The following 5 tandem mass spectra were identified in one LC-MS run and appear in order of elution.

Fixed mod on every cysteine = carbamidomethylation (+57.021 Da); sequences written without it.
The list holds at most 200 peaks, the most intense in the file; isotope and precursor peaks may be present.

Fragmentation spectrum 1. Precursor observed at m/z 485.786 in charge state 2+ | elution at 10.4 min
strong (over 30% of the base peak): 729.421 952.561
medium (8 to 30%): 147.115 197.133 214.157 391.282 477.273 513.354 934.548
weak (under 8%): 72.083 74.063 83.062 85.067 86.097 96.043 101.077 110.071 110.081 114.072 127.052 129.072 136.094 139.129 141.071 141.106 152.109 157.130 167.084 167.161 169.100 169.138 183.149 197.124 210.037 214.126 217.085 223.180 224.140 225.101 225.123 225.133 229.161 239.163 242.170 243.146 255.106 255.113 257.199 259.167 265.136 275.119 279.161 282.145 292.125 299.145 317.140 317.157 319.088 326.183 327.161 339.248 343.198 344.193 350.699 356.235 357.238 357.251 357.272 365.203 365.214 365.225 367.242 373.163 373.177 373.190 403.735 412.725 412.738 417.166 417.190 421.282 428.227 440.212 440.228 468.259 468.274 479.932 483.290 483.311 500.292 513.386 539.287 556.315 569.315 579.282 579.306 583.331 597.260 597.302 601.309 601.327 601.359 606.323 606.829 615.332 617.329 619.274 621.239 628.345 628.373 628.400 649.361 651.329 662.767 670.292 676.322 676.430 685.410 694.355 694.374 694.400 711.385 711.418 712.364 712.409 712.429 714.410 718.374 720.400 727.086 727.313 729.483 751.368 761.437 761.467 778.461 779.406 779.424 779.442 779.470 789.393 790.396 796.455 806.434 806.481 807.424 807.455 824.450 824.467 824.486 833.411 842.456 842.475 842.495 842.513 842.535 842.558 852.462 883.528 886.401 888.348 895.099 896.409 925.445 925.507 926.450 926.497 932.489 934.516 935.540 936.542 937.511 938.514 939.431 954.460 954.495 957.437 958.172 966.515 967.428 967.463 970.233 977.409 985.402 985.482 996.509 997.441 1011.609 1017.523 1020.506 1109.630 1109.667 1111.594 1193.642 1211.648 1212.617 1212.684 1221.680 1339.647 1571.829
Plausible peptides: {"QLTDRPLK": 0.99}
PTMs: none
Chemical formula: C42H75N13O13
Share of listed intensity explained: 29%
Species: Streptomyces globisporus
Fragment annotation: 86.097 imm(L/I), 147.115 y(1), 214.157 a(2), 224.140 b(2)-H2O, 225.123 b(2)-NH3, 343.198 b(3), 357.251 y(3), 365.214 y(6)²⁺, 403.735 b(7)-H2O²⁺, 412.738 b(7)²⁺, 440.212 b(4)-H2O, 477.273 p-NH3²⁺, 513.354 y(4), 597.302 b(5)-NH3, 628.373 y(5), 694.355 b(6)-NH3, 711.385 b(6), 711.418 y(6)-H2O, 712.409 y(6)-NH3, 729.421 y(6), 807.424 b(7)-NH3, 824.467 b(7), 824.486 y(7)-H2O, 842.513 y(7)

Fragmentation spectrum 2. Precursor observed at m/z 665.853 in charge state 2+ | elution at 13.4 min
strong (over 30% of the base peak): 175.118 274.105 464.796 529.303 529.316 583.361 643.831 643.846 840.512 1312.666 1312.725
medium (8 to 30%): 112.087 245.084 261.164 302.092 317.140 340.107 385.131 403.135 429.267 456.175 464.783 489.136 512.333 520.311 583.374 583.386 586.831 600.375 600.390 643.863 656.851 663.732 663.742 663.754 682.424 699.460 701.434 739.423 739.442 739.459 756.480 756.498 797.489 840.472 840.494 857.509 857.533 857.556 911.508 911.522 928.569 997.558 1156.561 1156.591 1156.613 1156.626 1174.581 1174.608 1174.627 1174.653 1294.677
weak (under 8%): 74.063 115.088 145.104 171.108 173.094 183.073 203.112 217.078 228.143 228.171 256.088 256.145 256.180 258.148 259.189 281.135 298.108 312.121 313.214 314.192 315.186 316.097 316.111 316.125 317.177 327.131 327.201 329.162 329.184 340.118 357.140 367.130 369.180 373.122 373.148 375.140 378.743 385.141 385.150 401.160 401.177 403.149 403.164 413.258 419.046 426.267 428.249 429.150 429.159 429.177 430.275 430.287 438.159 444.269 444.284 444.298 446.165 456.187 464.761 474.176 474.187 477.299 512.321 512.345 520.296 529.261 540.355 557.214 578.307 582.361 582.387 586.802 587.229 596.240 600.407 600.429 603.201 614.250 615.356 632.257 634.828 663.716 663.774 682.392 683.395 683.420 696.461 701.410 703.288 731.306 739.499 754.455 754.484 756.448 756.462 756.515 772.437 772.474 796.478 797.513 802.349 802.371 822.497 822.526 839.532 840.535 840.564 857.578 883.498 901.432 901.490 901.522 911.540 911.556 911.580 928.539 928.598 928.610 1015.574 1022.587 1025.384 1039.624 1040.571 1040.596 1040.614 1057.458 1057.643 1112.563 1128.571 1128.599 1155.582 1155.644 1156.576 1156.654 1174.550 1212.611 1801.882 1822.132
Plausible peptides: {"TGDEATGVAVVRR": 0.99}
PTMs: none
Chemical formula: C54H95N19O20
Share of listed intensity explained: 35%
Fragment annotation: 112.087 imm(R-NH3), 175.118 y(1), 256.088 b(3)-H2O, 274.105 b(3), 314.192 y(2)-NH3, 316.111 internal DEA, 327.201 internal GVAV, 378.743 y(7)²⁺, 385.131 b(4)-H2O, 403.149 b(4), 413.258 y(3)-NH3, 429.267 y(8)²⁺, 430.287 y(3), 456.175 b(5)-H2O, 464.783 y(9)²⁺, 474.187 b(5), 512.333 y(4)-NH3, 520.311 y(10)-H2O²⁺, 529.303 y(10)²⁺, 557.214 b(6)-H2O, 578.307 y(11)-NH3²⁺, 583.361 y(5)-NH3, 586.831 y(11)²⁺, 600.390 y(5), 614.250 b(7)-H2O, 632.257 b(7), 656.851 p-H2O²⁺, 682.424 y(6)-NH3, 699.460 y(6), 731.306 b(8), 739.459 y(7)-NH3, 756.480 y(7), 802.349 b(9), 839.532 y(8)-H2O, 840.512 y(8)-NH3, 857.533 y(8), 901.432 b(10), 911.540 y(9)-NH3, 928.569 y(9), 1040.571 y(10)-NH3, 1128.599 a(12), 1156.591 b(12), 1212.611 y(12)-NH3

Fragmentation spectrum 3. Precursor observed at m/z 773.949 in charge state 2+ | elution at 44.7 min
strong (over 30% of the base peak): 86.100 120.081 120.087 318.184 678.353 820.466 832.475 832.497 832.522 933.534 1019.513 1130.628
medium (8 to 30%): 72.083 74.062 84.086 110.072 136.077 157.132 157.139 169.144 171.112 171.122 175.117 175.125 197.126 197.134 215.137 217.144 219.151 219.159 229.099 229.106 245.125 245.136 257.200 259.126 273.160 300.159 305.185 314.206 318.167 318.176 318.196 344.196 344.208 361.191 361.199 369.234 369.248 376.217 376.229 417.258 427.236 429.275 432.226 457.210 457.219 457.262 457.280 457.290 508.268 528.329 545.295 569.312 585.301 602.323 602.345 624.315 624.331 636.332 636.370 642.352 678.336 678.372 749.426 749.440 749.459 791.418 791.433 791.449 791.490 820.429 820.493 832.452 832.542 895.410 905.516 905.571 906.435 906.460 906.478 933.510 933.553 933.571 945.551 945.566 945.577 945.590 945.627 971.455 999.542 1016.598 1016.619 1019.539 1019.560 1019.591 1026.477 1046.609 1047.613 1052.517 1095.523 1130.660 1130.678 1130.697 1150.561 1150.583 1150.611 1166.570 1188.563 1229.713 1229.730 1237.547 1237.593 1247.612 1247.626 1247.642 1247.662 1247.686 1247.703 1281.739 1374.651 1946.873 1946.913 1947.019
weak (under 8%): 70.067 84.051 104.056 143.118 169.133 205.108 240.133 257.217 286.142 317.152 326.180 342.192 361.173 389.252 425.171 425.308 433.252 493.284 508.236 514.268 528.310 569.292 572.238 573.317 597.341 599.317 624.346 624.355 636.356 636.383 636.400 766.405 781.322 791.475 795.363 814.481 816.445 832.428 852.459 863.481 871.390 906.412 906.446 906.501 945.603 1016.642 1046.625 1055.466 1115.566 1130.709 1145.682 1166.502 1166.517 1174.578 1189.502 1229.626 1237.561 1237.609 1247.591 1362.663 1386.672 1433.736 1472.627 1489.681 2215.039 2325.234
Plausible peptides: {"VAFVNALPVFIAGTK": 0.99}
PTMs: none
Chemical formula: C75H119N17O18
Share of listed intensity explained: 15%
Fragment annotation: 70.067 imm(P), 72.083 imm(V), 120.081 imm(F), 143.118 a(2), 171.112 b(2), 305.185 y(3), 318.184 b(3), 376.217 y(4), 514.268 b(5)-NH3, 585.301 b(6)-NH3, 602.323 b(6), 636.370 y(6), 814.481 y(8)-H2O, 832.497 y(8), 945.577 y(9), 1016.619 y(10), 1130.660 y(11), 1229.713 y(12), 1281.739 b(13)-H2O

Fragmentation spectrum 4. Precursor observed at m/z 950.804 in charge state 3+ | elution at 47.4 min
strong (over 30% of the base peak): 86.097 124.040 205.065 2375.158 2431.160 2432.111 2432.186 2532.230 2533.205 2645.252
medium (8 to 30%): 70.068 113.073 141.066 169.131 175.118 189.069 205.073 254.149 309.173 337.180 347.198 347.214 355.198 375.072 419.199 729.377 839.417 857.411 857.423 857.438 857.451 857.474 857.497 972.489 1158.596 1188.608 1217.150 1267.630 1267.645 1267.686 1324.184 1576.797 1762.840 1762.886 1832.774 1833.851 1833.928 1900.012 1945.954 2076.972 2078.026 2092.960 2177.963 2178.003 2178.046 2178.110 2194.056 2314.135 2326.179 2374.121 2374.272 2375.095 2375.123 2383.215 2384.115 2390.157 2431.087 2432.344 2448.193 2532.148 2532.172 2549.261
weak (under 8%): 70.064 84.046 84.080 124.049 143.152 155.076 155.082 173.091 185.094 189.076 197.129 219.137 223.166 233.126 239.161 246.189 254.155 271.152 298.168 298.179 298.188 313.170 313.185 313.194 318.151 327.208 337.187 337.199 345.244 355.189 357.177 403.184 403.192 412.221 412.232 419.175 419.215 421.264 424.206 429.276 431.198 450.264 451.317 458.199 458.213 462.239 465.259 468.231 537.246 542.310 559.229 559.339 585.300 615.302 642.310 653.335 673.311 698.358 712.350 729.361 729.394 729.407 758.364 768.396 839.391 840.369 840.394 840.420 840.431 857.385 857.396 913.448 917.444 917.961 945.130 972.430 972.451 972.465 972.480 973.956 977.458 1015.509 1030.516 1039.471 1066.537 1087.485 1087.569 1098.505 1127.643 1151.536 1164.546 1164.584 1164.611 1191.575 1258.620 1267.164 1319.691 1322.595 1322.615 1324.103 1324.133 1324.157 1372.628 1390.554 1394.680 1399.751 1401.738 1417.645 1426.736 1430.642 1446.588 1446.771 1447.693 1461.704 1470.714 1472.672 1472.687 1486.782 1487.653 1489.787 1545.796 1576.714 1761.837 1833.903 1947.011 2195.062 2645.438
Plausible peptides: {"GM[Oxidation]LTGPVTMLAWSFVRDDQPLGDTAR": 0.85, "GMLTGPVTM[Oxidation]LAWSFVRDDQPLGDTAR": 0.10}
The doubt is over which residue is modified.
PTMs: oxidation on M2
Chemical formula: C124H196N34O39S2
Share of listed intensity explained: 25%
Species: Streptomyces globisporus
Fragment annotation (first sequence): 70.068 imm(P), 84.046 imm(Q-NH3), 86.097 imm(L/I), 141.066 b(2)-CH4SO, 175.118 y(1), 205.065 b(2), 254.149 b(3)-CH4SO, 298.179 internal PVT, 318.151 b(3), 347.198 y(3), 355.198 b(4)-CH4SO, 412.221 b(5)-CH4SO, 419.199 b(4), 458.213 b(5)-H2O, 462.239 y(4), 615.302 y(6)-NH3, 729.377 y(7), 840.431 y(8)-NH3, 857.451 y(8), 917.444 y(16)²⁺, 945.130 p-NH3³⁺, 972.489 y(9), 1030.516 y(18)-H2O²⁺, 1087.485 y(10), 1258.620 y(23)-NH3²⁺, 1576.797 y(14), 1762.840 y(15), 1833.903 y(16), 1947.011 y(17), 2078.026 y(18), 2314.135 b(21)-H2O, 2375.158 y(21), 2432.186 y(22)

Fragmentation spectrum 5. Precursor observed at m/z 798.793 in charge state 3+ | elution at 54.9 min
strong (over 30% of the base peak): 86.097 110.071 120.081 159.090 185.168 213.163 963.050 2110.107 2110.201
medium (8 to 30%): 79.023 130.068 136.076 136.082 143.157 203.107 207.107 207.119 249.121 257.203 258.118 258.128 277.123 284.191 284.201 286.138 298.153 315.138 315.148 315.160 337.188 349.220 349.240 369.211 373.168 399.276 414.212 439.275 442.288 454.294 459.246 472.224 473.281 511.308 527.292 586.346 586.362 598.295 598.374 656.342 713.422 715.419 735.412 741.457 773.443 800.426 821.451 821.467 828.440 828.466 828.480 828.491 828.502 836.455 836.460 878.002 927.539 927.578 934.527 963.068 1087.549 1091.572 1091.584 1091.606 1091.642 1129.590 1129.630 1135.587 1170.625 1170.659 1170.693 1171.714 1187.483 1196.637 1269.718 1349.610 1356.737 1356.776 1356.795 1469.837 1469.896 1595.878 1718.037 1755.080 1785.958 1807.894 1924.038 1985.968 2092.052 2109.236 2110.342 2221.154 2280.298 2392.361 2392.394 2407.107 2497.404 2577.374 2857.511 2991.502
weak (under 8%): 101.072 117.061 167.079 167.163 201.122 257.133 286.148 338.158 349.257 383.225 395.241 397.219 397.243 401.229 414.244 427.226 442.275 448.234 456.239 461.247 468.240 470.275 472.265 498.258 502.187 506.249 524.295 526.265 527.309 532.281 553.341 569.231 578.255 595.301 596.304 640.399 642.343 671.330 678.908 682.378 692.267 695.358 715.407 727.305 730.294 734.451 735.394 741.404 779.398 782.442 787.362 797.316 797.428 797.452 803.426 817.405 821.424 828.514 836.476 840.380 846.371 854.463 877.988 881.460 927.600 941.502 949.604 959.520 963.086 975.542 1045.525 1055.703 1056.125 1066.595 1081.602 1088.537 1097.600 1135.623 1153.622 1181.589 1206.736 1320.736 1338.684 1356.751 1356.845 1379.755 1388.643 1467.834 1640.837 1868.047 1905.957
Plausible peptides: {"LVAWGLLGDLSVDKVLELGLQR": 0.99}
PTMs: none
Chemical formula: C110H184N28O31
Share of listed intensity explained: 25%
Species: Streptomyces globisporus
Fragment annotation: 86.097 imm(L/I), 101.072 imm(Q), 159.090 imm(W), 185.168 a(2), 213.163 b(2), 284.201 b(3), 286.138 internal LGD, 286.148 y(2)-NH3, 373.168 internal GDLS, 414.212 internal VAWG, 470.275 b(4), 473.281 y(4), 527.292 b(5), 586.362 y(5), 715.419 y(6), 821.467 y(15)²⁺, 828.491 y(7), 878.002 y(16)²⁺, 927.578 y(8), 934.527 y(17)²⁺, 963.050 y(18)²⁺, 1091.606 y(20)²⁺, 1170.693 y(10), 1356.776 y(12), 1467.834 b(14), 1469.896 y(13), 1868.047 y(17)

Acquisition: The biological source of the sample is Streptomyces globisporus. Sample details: material: mycelium; setting: rhizosphere isolate of wild medicinal plants; medium: ISP-4 broth; time: 3 days growth; extract: intracellular proteins, tryptic digest. Digestion enzyme: trypsin. Data were collected on TripleTOF 5600.